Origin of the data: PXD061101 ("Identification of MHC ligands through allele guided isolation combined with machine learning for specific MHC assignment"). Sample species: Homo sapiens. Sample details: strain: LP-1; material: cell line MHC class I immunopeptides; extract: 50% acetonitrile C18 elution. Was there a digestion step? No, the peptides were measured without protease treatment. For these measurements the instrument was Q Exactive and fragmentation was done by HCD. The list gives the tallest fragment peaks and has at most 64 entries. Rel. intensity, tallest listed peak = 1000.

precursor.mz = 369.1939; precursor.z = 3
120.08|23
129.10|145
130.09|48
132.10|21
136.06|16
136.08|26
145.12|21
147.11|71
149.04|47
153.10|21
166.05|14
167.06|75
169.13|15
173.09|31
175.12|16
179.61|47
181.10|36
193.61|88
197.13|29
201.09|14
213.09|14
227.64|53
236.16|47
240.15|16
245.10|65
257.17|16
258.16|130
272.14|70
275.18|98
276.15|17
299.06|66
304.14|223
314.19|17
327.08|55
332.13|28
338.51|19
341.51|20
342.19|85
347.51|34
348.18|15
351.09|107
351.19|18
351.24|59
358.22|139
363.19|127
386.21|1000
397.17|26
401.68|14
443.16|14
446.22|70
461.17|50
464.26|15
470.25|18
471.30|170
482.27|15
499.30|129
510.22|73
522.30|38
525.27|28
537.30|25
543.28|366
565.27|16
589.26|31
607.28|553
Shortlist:
1) RTQIPM[Oxidation]SEK (99%)
Modifications: oxidation on M6; Precursor error: +0.1 ppm; Bonds covered: 7 of 8; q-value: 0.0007; Source protein: Ras association domain-containing protein 6 (RASSF6, Q6ZTQ3); Position in protein: 146-154; Species: Homo sapiens; Neutral mass: 1104.560 Da; Order taken from the database: R1-T2
Interpreted peaks:
129.10  y1-H2O
130.09  y1-NH3
147.11  y1
173.09  y3-H2O²⁺
193.61  b3²⁺
240.15  b2-H2O
245.10  int PM[Oxidation]
258.16  b2
272.14  y5-CH4SO²⁺
276.15  y2
304.14  y5²⁺
332.13  int PM[Oxidation]S
358.22  a3
363.19  y3
386.21  b3
446.22  y4-CH4SO
461.17  int PM[Oxidation]SE
471.30  a4
482.27  b4-NH3
499.30  b4
510.22  y4
543.28  y5-CH4SO
589.26  y5-H2O
607.28  y5